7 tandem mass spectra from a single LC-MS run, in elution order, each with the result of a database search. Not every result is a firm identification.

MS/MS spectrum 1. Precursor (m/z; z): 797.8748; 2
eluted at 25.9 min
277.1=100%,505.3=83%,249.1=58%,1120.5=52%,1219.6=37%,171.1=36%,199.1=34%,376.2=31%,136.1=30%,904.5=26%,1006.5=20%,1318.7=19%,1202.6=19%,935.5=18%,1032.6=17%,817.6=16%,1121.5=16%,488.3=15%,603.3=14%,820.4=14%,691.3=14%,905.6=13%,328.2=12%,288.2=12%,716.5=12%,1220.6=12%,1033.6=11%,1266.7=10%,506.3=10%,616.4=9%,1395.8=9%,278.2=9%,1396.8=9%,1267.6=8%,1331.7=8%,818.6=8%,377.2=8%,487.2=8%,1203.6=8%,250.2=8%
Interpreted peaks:
250.2,y2
505.3,y5
691.3,y7
820.4,y8
935.5,y9
1006.5,y10
1120.5,y11
1219.6,y12
1318.7,y13
716.5,y14^2+
277.1,b2
376.2,b3
904.5,b8
487.2,y5-18
488.3,y5-17
616.4,y6-18
1202.6,y12-17
249.1,a2
377.2,b3 isotope
506.3,y5 isotope
905.6,b8 isotope
1121.5,y11 isotope
1203.6,y12-17 isotope
1220.6,y12 isotope
Best match: YLVVNADEGEPGTCK
Estimated confidence: 99%

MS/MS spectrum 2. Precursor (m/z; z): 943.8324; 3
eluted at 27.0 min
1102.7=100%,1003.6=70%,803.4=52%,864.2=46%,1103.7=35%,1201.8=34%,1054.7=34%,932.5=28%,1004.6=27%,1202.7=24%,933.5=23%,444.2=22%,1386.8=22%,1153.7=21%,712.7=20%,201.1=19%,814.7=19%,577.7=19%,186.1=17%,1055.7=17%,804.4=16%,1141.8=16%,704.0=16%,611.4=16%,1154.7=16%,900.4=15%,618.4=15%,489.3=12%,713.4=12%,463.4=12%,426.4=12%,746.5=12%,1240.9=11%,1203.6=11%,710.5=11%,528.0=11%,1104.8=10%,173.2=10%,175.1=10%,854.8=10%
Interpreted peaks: none made
Best match: unassigned

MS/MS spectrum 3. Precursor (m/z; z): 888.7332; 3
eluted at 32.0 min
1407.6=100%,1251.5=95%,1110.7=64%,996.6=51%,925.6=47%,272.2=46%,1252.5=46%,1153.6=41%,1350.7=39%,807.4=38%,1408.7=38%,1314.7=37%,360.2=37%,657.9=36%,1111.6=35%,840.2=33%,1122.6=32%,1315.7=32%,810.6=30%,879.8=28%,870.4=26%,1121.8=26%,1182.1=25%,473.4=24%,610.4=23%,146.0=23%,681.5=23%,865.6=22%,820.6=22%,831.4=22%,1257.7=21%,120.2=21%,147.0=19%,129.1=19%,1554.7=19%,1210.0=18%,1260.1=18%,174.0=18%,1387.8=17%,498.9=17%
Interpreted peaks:
473.4,y4
610.4,y5
681.5,y6
810.6,y7
925.6,y8
996.6,y9
498.9,y9^2+
1110.7,y10
1257.7,y11
1314.7,y12
657.9,y12^2+
831.4,y22^3+
360.2,b3
807.4,b6
1122.6,b9
1251.5,b10
1350.7,b11
1407.6,b12
1554.7,b13
870.4,b15^2+
1210.0,b21^2+
840.2,b22^3+
129.1,y1-18
820.6,y15-18^2+
120.2,imm(F)
1111.6,y10 isotope
1252.5,b10 isotope
1315.7,y12 isotope
1408.7,b12 isotope
Best match: [Acetyl]-MEGYQRPCDEVGFNADEAHNIVK
Estimated confidence: 99%

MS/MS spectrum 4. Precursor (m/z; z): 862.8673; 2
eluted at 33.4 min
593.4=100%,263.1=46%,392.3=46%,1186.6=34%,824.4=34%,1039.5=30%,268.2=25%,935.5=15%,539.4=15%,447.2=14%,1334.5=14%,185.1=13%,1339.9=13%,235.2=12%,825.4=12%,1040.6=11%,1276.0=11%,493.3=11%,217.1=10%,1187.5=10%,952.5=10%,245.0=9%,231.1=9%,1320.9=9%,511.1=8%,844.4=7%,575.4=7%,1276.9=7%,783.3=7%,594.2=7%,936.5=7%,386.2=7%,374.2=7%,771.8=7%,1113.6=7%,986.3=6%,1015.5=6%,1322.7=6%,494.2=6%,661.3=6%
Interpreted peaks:
593.4,y5
824.4,y8
952.5,y9
1039.5,y10
1186.6,y11
263.1,b2
392.3,b3
539.4,b4
575.4,y5-18
935.5,y9-17
245.0,b2-18
374.2,b3-18
235.2,a2
511.1,a4 or y10-18^2+
594.2,y5 isotope
825.4,y8 isotope
936.5,y9-17 isotope
1040.6,y10 isotope
1187.5,y11 isotope
Best match: FDEFFSQGCAPGYEK
Estimated confidence: 99%

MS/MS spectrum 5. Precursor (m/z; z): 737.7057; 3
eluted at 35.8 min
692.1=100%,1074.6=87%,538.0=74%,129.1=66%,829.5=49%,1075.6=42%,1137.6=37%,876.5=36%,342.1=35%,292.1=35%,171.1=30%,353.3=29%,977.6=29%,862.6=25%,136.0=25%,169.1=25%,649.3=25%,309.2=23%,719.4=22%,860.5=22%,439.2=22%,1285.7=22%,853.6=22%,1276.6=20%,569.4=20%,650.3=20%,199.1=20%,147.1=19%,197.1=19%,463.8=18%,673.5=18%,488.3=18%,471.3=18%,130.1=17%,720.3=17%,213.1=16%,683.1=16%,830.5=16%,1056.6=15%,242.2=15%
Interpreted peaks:
147.1,y1
649.3,y5
876.5,y7
977.6,y8
1074.6,y9
538.0,y9^2+
1285.7,y11
692.1,y12^2+
862.6,y15^2+
292.1,b2
488.3,b4
829.5,b7
463.8,b8^2+
1137.6,b10
569.4,b10^2+
129.1,y1-18
242.2,y2-18
853.6,y15-18^2+
471.3,b4-17
136.0,imm(Y)
830.5,b7 isotope
1075.6,y9 isotope
Best match: YKPVPDEPPNPTNIEEMLK
Estimated confidence: 99%

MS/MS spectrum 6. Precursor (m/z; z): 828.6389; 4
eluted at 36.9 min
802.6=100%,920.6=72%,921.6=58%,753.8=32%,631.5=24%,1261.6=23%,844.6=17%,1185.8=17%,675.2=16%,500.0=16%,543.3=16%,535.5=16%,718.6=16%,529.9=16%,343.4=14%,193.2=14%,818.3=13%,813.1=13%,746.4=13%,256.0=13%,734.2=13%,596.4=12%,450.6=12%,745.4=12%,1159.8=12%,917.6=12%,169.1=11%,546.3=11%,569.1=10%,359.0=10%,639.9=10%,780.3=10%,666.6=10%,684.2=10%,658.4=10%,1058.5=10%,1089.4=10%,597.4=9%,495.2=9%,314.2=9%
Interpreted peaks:
500.0,y4
920.6,y8
1261.6,y11
631.5,y11^2+
718.6,y13^2+
753.8,y14^2+
802.6,y15^2+
535.5,y15^3+
569.1,y16^3+
917.6,y17^2+
658.4,b6
745.4,b7
193.2,a2
844.6,b8 or y16-17^2+
Best match: GYLPVQSVLESDCSETPASSPMLPHADTHSR
Estimated confidence: 90%

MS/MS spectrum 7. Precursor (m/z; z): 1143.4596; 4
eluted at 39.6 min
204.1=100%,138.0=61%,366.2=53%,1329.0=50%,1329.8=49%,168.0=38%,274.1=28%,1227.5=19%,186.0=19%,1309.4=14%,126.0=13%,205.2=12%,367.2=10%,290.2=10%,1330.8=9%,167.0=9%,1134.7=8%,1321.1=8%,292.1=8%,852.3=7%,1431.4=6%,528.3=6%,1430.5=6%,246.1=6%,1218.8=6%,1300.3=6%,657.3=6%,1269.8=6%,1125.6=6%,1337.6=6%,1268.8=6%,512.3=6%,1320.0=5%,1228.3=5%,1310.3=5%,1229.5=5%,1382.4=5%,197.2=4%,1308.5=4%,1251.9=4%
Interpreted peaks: none made
Best match: no confident match

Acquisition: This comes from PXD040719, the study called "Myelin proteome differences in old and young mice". Biological source: Mus musculus. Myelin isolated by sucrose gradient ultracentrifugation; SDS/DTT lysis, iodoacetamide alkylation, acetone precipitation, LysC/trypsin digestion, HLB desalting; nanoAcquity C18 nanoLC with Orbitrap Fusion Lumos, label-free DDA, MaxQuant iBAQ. Sample conditions: strain: C57BL/6J; material: sciatic nerve myelin fraction (pooled nerves); extract: myelin isolated by sucrose gradient ultracentrifugation. Digestion protease: trypsin. The peptide ions were fragmented by HCD; the mass spectrometer was Orbitrap Fusion Lumos. Fragment m/z values are accurate only to about 0.5.